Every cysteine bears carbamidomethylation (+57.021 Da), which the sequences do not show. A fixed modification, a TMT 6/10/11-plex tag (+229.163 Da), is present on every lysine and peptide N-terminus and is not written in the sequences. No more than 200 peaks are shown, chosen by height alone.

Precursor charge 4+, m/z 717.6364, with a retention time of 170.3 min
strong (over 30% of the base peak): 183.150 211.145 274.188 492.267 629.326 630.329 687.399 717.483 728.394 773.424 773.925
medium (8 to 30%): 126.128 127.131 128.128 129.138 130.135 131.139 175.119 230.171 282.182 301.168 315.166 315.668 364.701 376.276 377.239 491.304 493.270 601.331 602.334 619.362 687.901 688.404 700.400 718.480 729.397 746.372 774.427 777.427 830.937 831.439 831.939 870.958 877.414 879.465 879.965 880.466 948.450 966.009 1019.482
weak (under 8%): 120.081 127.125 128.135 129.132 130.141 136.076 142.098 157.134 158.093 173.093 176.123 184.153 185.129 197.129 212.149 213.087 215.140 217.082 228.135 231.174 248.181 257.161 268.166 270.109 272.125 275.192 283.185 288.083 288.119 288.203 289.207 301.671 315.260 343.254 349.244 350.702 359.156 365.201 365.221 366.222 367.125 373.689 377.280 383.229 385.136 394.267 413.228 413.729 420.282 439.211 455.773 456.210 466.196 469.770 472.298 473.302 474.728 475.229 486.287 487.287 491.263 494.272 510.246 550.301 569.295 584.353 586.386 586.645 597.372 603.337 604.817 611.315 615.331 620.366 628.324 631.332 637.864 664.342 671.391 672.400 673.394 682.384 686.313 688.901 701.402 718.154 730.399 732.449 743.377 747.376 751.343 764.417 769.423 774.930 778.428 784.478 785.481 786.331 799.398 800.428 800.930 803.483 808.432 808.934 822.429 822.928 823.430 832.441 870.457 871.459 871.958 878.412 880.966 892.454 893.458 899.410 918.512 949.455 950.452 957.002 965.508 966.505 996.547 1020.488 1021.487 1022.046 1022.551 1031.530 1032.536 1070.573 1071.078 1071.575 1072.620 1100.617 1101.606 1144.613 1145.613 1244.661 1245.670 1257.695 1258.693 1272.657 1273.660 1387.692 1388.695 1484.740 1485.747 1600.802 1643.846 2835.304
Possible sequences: {"FDHVPLATPN(+0.98)GDVLIRDLNFEVR": 0.99}
Molecular formula: C127[13C]4H204N33[15N]O38
Monoisotopic mass: 2866.5180 Da
Share of listed intensity explained: 74%
Bond coverage: 17 of 22
Protein: ATP-binding cassette sub-family D member 3 (ABCD3, P28288)
Position in protein: 442-464
Organism: Homo sapiens
Observed mass: 2866.516 Da
Residues the ladder does not order: A7-T8, G11-D12, L14-R16, F20-E21
Peak assignments: 120.081 Imm-F | 126.128 reporter | 127.125 reporter | 127.131 reporter | 128.128 reporter | 128.135 reporter | 129.132 reporter | 129.138 reporter | 130.135 reporter | 130.141 reporter | 131.139 reporter | 157.134 internal LA-28 | 158.093 y1-17 | 173.093 internal AT | 175.119 y1 | 176.123 y1 iso1 | 183.150 internal PL-28 | 184.153 internal PL-28 iso1 | 185.129 internal LA | 197.129 internal VP | 211.145 internal PL | 212.149 internal PL iso1 | 213.087 internal PN(+0.98) | 228.135 internal LN | 230.171 intact tag | 231.174 intact tag iso1 | 257.161 y2-17 | 270.109 internal PN(+0.98)G | 272.125 internal GDV | 274.188 y2 | 275.192 y2 iso1 | 282.182 internal PLA | 283.185 internal PLA iso1 | 288.083 internal N(+0.98)GD | 315.166 b3^2 | 315.668 b3^2 iso1 | 349.244 a1 | 364.701 b4^2 | 365.201 b4^2 iso1 | 377.239 b1 | 383.229 internal PLAT | 385.136 internal PN(+0.98)GD | 413.228 b5^2 | 413.729 b5^2 iso1 | 469.770 b6^2 | 492.267 b2 | 493.270 b2 iso1 | 494.272 b2 iso2 | 550.301 y4 | 586.645 y15^3 | 601.331 a3 | 602.334 a3 iso1 | 603.337 a3 iso2 | 611.315 b3-18 | 629.326 b3 | 630.329 b3 iso1 | 631.332 b3 iso2 | 637.864 y10^2 | 664.342 y5 | 687.399 y11^2 | 687.901 y11^2 iso1 | 688.404 y11^2 iso2 | 688.901 y11^2 iso3 | 700.400 a4 | 701.402 a4 iso1 | 728.394 b4 | 729.397 b4 iso1 | 730.399 b4 iso2 | 764.417 y13-18^2 | 773.424 y13^2 | 773.925 y13^2 iso1 | 774.427 y13^2 iso2 | 774.930 y13^2 iso3 | 777.427 y6 | 778.428 y6 iso1 | 830.937 y14^2 | 831.439 y14^2 iso1 | 831.939 y14^2 iso2 | 832.441 y14^2 iso3 | 870.457 y15-18^2 | 870.958 y15-17^2 | 871.459 y15-17^2 iso1 | 871.958 y15-17^2 iso2 | 879.465 y15^2 | 879.965 y15^2 iso1 | 880.466 y15^2 iso2 | 880.966 y15^2 iso3 | 892.454 y7 | 893.458 y7 iso1 | 957.002 y17-17^2 | 965.508 y17^2 | 966.009 y17^2 iso1 | 966.505 y17^2 iso2 | 1022.046 y18^2 | 1022.551 y18^2 iso1 | 1031.530 y8-17 | 1032.536 y8-17 iso1 | 1070.573 y19^2 | 1071.078 y19^2 iso1 | 1071.575 y19^2 iso2 | 1144.613 y9-17 | 1145.613 y9-17 iso1 | 1257.695 y10-17 | 1258.693 y10-17 iso1 | 1643.846 y14-17

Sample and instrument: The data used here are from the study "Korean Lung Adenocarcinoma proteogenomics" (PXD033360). The sample material stems from Homo sapiens. Conditions of this sample: material: lung tissue; clinical group: never-smoker lung adenocarcinoma without EGFR or ALK alteration; extract: tryptic peptides, high-pH reversed-phase fraction, global proteome; fraction: 18. For digestion, trypsin was used. Acquired on Q Exactive with HCD.